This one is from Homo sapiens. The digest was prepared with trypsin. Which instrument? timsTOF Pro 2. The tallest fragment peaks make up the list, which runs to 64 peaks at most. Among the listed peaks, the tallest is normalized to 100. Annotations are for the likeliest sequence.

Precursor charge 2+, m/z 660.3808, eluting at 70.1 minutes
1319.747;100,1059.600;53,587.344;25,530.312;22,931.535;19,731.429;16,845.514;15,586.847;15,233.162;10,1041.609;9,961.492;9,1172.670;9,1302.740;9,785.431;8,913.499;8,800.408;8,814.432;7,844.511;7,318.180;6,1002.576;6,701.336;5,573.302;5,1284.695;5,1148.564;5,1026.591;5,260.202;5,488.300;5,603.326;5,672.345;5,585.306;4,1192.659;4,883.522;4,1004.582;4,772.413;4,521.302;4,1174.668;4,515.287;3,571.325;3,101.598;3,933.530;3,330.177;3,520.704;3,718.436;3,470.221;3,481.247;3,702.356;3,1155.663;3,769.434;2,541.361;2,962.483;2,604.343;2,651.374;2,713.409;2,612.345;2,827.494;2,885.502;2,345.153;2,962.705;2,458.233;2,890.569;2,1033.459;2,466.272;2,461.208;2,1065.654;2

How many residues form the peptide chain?
Residues: 12.

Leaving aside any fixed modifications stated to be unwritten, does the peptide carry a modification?
No, there is none to report.

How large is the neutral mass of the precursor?
Neutral mass: 1318.747 Da; formula: (m/z − 1.00728) × 2.

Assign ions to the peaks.
260.202: y2, 488.300: y4, 603.326: y5, 731.429: y6, 844.511: y7, 931.535: y8, 466.272: y8++, 1002.576: y9, 1059.600: y10, 530.312: y10++, 1172.670: y11, 586.847: y11++, 318.180: b3, 961.492: b9, 481.247: b9++, 713.409: y6-H2O, 827.494: y7-NH3, 1041.609: y10-H2O, 521.302: y10-H2O++, 458.233: b5-H2O, 571.325: b6-H2O, 814.432: b8-H2O, 1155.663: b11-H2O, 233.162: a2, 651.374: precursor-H2O++, 1319.747: precursor

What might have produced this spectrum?
FLGASLKDEVLK (secure)

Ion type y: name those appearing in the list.
y2, y4, y5, y6, y7, y8, y9, y10 and y11.

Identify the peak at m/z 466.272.
m/z 466.272 is due to y8++, that is, the last 8 residues (SLKDEVLK), charge 2+.